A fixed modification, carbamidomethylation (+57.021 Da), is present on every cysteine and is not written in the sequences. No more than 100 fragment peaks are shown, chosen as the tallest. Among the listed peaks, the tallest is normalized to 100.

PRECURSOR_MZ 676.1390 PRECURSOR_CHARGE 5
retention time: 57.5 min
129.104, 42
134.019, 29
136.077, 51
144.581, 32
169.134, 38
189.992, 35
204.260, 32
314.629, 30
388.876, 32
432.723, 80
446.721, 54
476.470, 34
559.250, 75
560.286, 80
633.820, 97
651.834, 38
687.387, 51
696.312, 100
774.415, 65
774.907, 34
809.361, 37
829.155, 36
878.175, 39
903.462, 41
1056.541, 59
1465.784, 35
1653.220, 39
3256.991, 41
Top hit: RGSEEHPVINFPLATHFSYKYESGDVLQR
How sure: 90%
PTMs: none | Chemical formula: C152H226N42O46 | Monoisotopic mass: 3375.6636 Da | Share of listed intensity explained: 45%
Interpreted peaks: 687.387 [y6+]; 774.415 [y7+]; 903.462 [y8+]; 559.250 [b5+]; 696.312 [b6+]; 446.721 [b8++]; 560.286 [b10++]; 633.820 [b11++]; 136.077 [immonium Y]

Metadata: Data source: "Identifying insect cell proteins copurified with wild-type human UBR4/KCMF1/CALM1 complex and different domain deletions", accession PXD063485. The sample was prepared from Trichoplusia ni. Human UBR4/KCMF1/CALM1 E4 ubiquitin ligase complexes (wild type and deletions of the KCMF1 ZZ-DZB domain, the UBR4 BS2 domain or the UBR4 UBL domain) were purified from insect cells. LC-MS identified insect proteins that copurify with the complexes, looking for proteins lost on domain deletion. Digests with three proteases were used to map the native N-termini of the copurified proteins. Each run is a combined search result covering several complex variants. Digestion protease: trypsin. Spectra from Orbitrap Exploris 480, fragmentation method HCD.